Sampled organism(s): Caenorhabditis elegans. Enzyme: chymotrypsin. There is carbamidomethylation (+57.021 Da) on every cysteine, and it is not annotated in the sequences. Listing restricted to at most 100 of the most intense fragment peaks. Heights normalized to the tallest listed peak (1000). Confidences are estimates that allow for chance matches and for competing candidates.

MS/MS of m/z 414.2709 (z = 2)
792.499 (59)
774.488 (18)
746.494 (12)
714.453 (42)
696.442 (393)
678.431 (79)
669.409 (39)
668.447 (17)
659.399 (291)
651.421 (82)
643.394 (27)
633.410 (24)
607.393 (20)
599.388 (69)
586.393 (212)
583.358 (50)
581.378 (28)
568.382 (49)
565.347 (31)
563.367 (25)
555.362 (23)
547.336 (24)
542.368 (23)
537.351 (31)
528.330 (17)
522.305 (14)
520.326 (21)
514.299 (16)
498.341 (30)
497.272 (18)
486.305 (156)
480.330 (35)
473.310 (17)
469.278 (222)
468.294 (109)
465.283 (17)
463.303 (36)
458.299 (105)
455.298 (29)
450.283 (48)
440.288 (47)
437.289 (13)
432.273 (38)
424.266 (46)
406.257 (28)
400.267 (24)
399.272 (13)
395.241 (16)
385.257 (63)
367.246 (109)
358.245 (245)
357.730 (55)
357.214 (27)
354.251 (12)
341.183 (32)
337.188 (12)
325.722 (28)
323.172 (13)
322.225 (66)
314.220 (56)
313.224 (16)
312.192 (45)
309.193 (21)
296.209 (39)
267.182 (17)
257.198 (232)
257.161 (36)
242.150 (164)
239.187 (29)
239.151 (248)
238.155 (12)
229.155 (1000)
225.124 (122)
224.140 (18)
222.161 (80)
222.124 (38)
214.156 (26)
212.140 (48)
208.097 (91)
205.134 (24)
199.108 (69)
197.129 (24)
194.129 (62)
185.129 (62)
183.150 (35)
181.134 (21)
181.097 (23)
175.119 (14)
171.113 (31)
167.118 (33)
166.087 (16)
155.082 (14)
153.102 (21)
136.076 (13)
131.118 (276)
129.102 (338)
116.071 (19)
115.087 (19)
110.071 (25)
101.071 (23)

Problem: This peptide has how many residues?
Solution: Peptide length = 7 residues.

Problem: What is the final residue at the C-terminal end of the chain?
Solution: L/I (leucine or isoleucine).

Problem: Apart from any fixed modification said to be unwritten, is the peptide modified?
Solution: No modifications to list.

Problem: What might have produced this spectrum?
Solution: IQKKTPL
Chance of being right: 0.99

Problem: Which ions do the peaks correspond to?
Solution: 229.16: y2+; 696.44: b6+; 358.25: KKT internal; 586.39: y5+; 242.15: b2+; 486.31: QKKT internal; 225.12: b2-NH3+; 458.30: y4+; 678.43: b6-H2O+; 599.39: b5+; 385.26: QKK internal; 357.73: y6++; 568.38: y5-H2O+; 440.29: y4-H2O+; 312.19: y3-H2O+; 714.45: y6+; 480.33: b4-H2O+; 498.34: b4+; 455.30: KKTP internal; 581.38: b5-H2O+; 214.16: a2+; 101.07: immonium Q; 224.14: b2-H2O+; 668.45: a6+